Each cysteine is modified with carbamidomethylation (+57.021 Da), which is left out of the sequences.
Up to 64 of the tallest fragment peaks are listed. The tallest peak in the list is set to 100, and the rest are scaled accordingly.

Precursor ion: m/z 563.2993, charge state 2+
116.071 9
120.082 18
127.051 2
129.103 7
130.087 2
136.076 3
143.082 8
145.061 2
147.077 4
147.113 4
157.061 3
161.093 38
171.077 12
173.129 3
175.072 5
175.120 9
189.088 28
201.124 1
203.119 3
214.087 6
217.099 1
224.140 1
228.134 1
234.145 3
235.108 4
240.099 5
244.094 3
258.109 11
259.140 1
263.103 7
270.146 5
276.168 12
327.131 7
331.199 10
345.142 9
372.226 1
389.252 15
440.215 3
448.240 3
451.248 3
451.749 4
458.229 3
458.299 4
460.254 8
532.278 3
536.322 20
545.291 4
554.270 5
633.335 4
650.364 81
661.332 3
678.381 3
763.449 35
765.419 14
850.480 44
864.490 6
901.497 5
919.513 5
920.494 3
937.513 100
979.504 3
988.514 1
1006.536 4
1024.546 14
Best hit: TSSSINFLTR
How sure: 0.99
Chemical formula: C48H80N14O17; Precursor error: +1.3 ppm; Source protein: DNA polymerase beta (POLB, P06746); Protein positions: 93-102; Order not fixed by the main ion series: none
Identified fragments: 120.082 is imm F; 147.077 is int(SS-CO); 157.061 is int(SS-H2O); 161.093 is a2; 171.077 is b2-H2O; 173.129 is int(SI-CO); 175.072 is int(SS); 175.120 is y1; 189.088 is b2; 201.124 is int(SI); 228.134 is int(IN); 258.109 is b3-H2O; 259.140 is y2-NH3; 276.168 is y2; 345.142 is b4-H2O; 372.226 is y3-NH3; 389.252 is y3; 458.229 is b5-H2O; 460.254 is y8-H2O++; 536.322 is y4; 633.335 is y5-NH3; 650.364 is y5; 763.449 is y6; 850.480 is y7; 920.494 is y8-NH3; 937.513 is y8; 1006.536 is y9-H2O; 1024.546 is y9

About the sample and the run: Sample from Homo sapiens. The spectra were recorded with HCD fragmentation.